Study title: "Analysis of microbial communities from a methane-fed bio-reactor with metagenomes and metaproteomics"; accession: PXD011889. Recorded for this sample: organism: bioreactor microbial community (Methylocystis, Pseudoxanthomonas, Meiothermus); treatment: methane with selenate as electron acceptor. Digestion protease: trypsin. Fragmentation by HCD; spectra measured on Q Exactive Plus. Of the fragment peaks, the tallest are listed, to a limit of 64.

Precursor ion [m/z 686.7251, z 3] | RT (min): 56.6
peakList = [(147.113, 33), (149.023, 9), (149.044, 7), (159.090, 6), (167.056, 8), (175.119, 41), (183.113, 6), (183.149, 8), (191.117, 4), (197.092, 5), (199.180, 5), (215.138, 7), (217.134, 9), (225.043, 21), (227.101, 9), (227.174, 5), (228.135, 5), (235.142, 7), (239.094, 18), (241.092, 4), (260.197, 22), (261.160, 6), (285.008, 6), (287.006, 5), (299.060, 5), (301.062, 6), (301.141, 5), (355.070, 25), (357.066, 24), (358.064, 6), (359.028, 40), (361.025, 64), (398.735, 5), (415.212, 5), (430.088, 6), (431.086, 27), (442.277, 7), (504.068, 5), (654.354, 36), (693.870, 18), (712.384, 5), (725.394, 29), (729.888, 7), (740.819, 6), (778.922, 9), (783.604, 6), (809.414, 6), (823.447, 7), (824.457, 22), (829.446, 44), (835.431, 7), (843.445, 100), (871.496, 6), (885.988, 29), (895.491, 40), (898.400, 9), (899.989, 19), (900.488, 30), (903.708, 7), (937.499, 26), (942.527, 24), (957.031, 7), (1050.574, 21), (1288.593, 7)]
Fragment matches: 147.11 y(1) +K, 260.20 y(2) +L, 823.45 y(7), 937.50 y(8) +N, 1050.57 y(9) +L, 442.28 b(4), 654.35 b(6) +PD, 725.39 b(7) +A, 824.46 b(8) +V, 895.49 b(9) +A, 693.87 b(13)++, 778.92 b(15)++ +AV, 843.45 b(16)++ +E, 899.99 b(17)++ +I, 261.16 b(5)-H2O++, 900.49 b(17)++ 13C
Sequence: ATLRPDAVAILNEAVEILK + a sodium ion in place of a proton (+21.982 Da) (site open) 90%